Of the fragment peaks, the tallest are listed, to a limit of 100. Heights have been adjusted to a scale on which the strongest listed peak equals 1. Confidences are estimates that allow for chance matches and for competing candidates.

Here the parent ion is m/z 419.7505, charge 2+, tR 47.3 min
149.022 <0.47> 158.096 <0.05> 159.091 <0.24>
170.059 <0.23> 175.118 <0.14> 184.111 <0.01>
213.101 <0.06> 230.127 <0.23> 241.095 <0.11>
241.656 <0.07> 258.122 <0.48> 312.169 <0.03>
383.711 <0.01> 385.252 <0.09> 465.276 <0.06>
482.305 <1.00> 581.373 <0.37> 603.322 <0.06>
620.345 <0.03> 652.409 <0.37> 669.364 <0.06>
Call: WAVPPLR
Reliability: 99%
Could also be: none in contention
Modified residues: none | Calculated monoisotopic mass: 837.4861 Da | Error: +0.4 ppm | Cleavage: one end was not made by the enzyme | Residues whose order the peaks leave open: P5-L6
Peak labels: {"159.091": "imm(W)", "175.118": "y1+", "230.127": "a2+", "241.656": "y4++", "258.122": "b2+", "385.252": "y3+", "465.276": "y4-NH3+", "482.305": "y4+", "581.373": "y5+", "652.409": "y6+"}

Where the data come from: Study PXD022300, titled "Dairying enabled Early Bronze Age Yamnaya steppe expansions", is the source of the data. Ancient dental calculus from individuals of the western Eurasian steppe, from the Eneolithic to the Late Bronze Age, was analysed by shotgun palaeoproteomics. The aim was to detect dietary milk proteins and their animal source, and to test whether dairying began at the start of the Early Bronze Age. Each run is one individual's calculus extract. Sample details: organism: Homo sapiens; material: dental calculus (ancient). Proteolytic enzyme: trypsin. MS instrument: Q Exactive HF.